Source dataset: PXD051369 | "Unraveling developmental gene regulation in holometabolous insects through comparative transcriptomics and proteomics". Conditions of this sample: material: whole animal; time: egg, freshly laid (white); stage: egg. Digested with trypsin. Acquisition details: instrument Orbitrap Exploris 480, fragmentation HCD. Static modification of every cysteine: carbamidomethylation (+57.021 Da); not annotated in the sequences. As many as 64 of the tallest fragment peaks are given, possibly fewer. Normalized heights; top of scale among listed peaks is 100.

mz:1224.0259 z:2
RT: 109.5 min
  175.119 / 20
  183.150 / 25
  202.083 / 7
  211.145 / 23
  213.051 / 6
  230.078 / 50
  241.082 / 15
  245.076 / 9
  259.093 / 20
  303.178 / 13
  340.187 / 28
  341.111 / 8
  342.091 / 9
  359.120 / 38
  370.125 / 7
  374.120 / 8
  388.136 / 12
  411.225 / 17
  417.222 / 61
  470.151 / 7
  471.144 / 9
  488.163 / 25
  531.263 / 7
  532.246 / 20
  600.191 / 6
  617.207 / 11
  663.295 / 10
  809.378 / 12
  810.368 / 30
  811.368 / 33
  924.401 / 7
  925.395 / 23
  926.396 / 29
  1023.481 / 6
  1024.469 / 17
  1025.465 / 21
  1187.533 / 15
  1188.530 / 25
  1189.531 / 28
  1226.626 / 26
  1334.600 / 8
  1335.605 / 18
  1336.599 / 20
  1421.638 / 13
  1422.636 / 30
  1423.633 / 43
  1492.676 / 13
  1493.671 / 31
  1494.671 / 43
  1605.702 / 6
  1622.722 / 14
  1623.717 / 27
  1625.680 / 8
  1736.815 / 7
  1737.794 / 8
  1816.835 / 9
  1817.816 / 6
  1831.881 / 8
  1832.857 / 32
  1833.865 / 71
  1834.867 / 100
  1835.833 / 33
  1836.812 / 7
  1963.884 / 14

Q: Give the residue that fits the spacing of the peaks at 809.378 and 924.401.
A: The step is 115.023; aspartate (D) has residue mass 115.027 and matches it.

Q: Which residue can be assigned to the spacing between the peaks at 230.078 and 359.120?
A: Subtraction gives 129.042, which matches the residue mass of glutamate (E) (129.043).

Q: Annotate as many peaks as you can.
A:
  417.222 y3+
  230.078 b2+
  359.120 b3+
  340.187 internal EPL
  488.163 b4+
  175.119 y1+
  411.225 internal PLEA
  303.178 y2+
  809.378 y6+
  388.136 internal EEE
  617.207 b5+
  342.091 b3-NH3+
  374.120 internal DEE
  341.111 b3-H2O+
  531.263 y4+
  470.151 b4-H2O+
  370.125 internal EEE-H2O
  924.401 y7+
  202.083 a2+
  213.051 b2-NH3+

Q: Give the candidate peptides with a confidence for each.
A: NDEEEPLEASFYVDFMNNQR
Match confidence: very strong, 99%

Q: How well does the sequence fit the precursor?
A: The calculated value is m/z 1224.0264, and the resulting error is -0.4 ppm.